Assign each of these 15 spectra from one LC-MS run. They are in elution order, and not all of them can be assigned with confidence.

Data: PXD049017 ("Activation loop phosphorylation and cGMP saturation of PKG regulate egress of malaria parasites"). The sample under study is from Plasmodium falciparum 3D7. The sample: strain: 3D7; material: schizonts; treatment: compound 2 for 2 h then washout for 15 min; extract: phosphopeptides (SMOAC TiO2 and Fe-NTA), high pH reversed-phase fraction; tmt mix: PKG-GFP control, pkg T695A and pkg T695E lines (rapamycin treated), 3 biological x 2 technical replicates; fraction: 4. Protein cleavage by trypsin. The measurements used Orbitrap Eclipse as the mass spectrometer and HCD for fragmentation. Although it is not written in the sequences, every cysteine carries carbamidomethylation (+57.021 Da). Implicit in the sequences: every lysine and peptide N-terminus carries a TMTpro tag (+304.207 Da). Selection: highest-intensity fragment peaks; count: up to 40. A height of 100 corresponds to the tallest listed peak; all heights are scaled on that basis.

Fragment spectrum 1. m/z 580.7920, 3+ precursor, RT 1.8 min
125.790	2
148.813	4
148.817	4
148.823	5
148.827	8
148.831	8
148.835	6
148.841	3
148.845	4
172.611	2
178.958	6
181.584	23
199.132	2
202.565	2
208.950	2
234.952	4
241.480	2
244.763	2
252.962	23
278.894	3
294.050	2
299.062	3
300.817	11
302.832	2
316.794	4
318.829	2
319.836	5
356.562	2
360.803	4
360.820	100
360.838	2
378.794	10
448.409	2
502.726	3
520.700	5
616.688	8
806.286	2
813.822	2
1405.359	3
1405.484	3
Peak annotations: none made
Call: unidentified

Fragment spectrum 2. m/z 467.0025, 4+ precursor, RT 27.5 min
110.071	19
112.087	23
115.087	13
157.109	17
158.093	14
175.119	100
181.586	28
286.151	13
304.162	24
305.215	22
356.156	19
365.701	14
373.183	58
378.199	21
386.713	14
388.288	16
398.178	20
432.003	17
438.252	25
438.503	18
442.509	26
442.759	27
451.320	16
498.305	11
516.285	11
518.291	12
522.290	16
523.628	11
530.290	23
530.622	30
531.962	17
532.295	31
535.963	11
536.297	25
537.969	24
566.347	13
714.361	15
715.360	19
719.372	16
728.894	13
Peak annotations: none made
Call: no peptide assigned

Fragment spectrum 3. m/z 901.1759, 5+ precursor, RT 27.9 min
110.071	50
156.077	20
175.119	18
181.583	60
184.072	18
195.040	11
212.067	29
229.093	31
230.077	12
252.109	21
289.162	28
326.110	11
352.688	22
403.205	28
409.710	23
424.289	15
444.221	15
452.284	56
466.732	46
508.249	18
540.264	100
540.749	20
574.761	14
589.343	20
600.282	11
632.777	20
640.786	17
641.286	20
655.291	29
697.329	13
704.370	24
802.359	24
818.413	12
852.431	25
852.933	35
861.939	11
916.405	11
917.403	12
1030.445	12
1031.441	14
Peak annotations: none made
Call: unassigned

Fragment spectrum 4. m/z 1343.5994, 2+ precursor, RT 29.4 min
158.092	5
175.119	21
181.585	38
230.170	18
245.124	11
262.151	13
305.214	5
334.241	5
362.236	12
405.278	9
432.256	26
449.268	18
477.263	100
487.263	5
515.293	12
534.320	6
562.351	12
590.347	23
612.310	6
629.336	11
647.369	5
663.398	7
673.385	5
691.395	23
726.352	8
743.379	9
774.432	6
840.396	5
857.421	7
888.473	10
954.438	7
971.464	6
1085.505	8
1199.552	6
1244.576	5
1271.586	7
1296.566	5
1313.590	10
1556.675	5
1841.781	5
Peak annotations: 175.119 y1 +R, 262.151 y2 +S, 432.256 y4 +GI, 362.236 b1 +G, 477.263 b2 +D, 590.347 b3 +I, 691.395 b4 +T, 158.092 y1-NH3, 245.124 y2-NH3, 515.293 y5-CH4SO, 629.336 y6-CH4SO, 743.379 y7-CH4SO, 857.421 y8-CH4SO, 971.464 y9-CH4SO, 1085.505 y10-CH4SO, 1199.552 y11-CH4SO, 1313.590 y12-CH4SO, 1556.675 y14-CH4SO, 673.385 b4-H2O, 774.432 b5-CH4SO, 888.473 b6-CH4SO, 334.241 a1, 449.268 a2, 562.351 a3, 663.398 a4, 305.214 whole tag
Call: GDITM[Oxidation]NNNENNNNNNNM[Oxidation]GISR (0.90)
PTMs: oxidation on M5 and oxidation on M17
Backbone bonds with an ion: 7 of 20
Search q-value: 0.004
From protein: Erythrocyte membrane-associated antigen (PF3D7_0703500, Q8IC35)
Residues: 696-716
Order taken from the database: M5-M17, G18-I19

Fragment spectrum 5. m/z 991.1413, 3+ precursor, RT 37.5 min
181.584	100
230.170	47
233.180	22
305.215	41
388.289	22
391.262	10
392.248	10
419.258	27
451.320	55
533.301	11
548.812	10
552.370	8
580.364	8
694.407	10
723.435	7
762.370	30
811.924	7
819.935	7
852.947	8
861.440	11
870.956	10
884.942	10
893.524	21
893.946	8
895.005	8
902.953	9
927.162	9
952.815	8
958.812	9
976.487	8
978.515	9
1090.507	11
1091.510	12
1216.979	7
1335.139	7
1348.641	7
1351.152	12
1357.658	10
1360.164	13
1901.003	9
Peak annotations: 451.320 y1 +K, 580.364 y2 +E, 694.407 y3 +N, 419.258 b1 +N, 533.301 b2 +N, 762.370 b4 +ND, 861.440 b5 +V, 1090.507 b7 +ND, 978.515 y6-H3PO4, 391.262 a1, 305.215 whole tag, 1091.510 b7 13C
Call: NNNDVNDEKDENS[Phospho]TNEK (0.65) or NNNDVNDEKDENST[Phospho]NEK (0.35)
Localization is not certain.
From protein: Uncharacterized protein (PF3D7_1313800, C0H5B3)
Residues: 2914-2930

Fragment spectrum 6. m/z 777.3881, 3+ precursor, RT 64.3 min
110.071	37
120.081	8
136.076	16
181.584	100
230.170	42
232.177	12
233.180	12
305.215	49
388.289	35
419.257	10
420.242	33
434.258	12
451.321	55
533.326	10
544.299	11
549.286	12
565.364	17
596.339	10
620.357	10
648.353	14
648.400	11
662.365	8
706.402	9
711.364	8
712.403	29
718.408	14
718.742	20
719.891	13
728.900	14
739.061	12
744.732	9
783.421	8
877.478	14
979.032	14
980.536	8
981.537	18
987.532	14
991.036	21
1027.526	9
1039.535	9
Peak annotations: 451.321 y1 +K, 565.364 y2 +N, 420.242 b1 +D, 533.326 b2 +I, 620.357 b3 +S, 783.421 b4 +Y, 648.400 y3-H3PO4, 744.732 precursor-H3PO4(3+), 136.076 imm. Y, 305.215 whole tag
Call: DISYS[Phospho]SKDT[Phospho]NK (0.40) or DISYSS[Phospho]KDT[Phospho]NK (0.35) or DISYS[Phospho]S[Phospho]KDTNK (0.10)
Localization is not certain.
From protein: Major facilitator superfamily domain-containing protein, putative (PF3D7_0916000, Q8I2Z2)
Residues: 1097-1107

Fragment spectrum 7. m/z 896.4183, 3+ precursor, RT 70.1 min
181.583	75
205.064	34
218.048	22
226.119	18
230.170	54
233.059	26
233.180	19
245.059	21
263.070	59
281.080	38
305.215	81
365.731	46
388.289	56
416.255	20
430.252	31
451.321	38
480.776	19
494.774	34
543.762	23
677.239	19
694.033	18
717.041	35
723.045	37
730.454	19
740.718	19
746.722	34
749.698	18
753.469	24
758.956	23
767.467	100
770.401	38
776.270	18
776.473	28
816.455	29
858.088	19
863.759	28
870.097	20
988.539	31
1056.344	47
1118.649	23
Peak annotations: none made
Call: no reliable match

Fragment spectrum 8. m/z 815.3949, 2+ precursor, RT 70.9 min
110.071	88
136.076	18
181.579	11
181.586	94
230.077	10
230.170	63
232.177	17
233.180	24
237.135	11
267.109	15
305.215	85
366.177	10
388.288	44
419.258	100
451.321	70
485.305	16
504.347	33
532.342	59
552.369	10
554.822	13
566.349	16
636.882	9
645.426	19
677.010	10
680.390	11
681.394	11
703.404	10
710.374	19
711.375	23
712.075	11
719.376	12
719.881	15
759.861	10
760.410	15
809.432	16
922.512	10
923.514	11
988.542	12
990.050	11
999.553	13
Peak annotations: none made
Call: unknown

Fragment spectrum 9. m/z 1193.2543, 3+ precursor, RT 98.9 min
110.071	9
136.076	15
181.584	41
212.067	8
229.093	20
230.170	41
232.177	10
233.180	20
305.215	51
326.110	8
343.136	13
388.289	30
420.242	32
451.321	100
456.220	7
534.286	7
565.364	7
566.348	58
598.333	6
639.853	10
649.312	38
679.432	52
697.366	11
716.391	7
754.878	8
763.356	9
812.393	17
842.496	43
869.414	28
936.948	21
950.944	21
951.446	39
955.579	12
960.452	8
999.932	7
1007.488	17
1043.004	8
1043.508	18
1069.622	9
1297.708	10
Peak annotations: none made
Call: unknown

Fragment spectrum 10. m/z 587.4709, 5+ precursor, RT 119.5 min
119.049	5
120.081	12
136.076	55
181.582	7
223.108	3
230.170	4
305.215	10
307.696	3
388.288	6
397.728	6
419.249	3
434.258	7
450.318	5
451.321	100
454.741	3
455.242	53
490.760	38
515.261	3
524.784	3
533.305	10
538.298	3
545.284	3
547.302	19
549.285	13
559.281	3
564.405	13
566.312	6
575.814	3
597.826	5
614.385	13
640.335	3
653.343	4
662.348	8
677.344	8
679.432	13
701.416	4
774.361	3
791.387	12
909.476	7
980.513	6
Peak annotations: none made
Call: unassigned

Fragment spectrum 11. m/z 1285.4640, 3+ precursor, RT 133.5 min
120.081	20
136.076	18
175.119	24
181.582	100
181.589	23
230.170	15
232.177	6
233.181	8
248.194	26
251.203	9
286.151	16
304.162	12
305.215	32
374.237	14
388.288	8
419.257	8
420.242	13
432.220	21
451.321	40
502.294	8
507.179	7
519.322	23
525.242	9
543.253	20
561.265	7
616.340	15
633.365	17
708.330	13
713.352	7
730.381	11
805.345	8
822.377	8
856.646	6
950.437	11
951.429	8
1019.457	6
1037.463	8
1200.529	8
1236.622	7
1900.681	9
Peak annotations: none made
Call: no peptide assigned

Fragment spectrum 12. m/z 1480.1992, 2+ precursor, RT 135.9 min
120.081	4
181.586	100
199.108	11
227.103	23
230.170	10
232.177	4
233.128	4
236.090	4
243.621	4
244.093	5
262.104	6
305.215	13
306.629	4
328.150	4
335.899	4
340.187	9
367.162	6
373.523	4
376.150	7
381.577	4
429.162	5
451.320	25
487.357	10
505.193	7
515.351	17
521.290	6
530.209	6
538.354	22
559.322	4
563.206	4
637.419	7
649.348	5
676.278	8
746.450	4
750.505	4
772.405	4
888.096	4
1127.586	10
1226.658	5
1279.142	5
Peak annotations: none made
Call: unidentified

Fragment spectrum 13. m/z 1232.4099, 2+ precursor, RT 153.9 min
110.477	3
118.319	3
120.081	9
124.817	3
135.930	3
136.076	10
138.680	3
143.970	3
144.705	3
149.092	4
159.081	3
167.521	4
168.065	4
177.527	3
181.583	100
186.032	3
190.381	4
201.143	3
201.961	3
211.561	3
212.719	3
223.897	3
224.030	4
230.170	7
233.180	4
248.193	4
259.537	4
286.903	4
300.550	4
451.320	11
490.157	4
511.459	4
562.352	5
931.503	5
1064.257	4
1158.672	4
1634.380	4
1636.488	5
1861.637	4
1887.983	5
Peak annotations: none made
Call: unidentified

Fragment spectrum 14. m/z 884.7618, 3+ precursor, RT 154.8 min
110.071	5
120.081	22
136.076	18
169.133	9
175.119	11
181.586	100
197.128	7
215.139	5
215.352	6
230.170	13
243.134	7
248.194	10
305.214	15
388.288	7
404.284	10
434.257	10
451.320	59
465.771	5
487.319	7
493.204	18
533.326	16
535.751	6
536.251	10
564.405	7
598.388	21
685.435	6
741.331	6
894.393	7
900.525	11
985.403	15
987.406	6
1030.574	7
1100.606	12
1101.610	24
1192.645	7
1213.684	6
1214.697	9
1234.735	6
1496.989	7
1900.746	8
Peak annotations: none made
Call: none found

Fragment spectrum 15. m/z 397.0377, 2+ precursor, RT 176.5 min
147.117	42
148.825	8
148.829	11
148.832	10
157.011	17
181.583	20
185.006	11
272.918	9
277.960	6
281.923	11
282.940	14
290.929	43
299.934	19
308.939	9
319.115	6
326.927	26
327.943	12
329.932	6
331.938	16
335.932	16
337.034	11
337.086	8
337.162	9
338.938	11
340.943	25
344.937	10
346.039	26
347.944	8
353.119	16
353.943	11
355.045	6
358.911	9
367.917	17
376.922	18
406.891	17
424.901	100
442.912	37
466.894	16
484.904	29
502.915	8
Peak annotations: none made
Call: none found